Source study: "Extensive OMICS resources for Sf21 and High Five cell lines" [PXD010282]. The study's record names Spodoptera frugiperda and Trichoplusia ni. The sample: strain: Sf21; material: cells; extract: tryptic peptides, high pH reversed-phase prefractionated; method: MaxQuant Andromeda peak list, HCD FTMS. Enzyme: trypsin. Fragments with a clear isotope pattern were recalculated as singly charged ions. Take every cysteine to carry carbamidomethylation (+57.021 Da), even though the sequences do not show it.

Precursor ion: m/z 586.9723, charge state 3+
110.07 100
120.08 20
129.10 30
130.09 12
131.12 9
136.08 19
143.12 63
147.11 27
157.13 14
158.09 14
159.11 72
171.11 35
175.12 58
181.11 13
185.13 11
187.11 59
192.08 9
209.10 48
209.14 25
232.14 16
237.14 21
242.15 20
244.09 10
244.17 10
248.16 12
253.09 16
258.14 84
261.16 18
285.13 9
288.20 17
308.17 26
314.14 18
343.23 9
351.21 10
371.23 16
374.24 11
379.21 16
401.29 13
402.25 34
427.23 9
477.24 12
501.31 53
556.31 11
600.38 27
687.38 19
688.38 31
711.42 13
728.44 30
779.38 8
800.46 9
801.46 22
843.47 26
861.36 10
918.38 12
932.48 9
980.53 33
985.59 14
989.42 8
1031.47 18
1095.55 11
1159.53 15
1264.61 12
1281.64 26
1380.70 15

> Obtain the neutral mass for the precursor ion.
That works out to 1757.895 Da: (m/z − 1.00728) × 3.

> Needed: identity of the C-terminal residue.
R, that is, arginine.

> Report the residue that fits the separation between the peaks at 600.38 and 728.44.
Peak-to-peak difference 128.06; matches glutamine (Q), residue mass 128.06.

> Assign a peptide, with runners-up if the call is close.
AVAHVWDHDQVVGGLR (0.99)

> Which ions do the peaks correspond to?
m/z 110.07: immonium H
m/z 143.12: a2
m/z 158.09: y1-NH3
m/z 171.11: b2
m/z 175.12: y1
m/z 181.11: int(AH-CO)
m/z 209.10: int(AH)
m/z 209.14: int(HV-CO)
m/z 237.14: int(HV)
m/z 242.15: b3
m/z 244.09: int(DQ)
m/z 253.09: int(DH)
m/z 288.20: y2
m/z 308.17: int(VAH)
m/z 351.21: a4
m/z 379.21: b4
m/z 402.25: y4
m/z 501.31: y5
m/z 600.38: y6
m/z 711.42: y7-NH3
m/z 728.44: y7
m/z 779.38: b7
m/z 843.47: y8
m/z 980.53: y9
m/z 1031.47: b9
m/z 1095.55: y10
m/z 1159.53: b10
m/z 1264.61: y11-NH3
m/z 1281.64: y11
m/z 1380.70: y12

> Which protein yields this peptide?
Ubiquitin carboxyl-terminal hydrolase MINDY (LOC118262561, A0A2H1VV89, Spodoptera frugiperda), residues 242 to 257 (not unique: other genes encoding it, 1).

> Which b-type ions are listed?
b2, b3, b4, b7, b9 and b10.

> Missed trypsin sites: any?
Zero missed sites.

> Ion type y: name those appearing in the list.
y1, y2, y4, y5, y6, y7, y8, y9, y10, y11 and y12.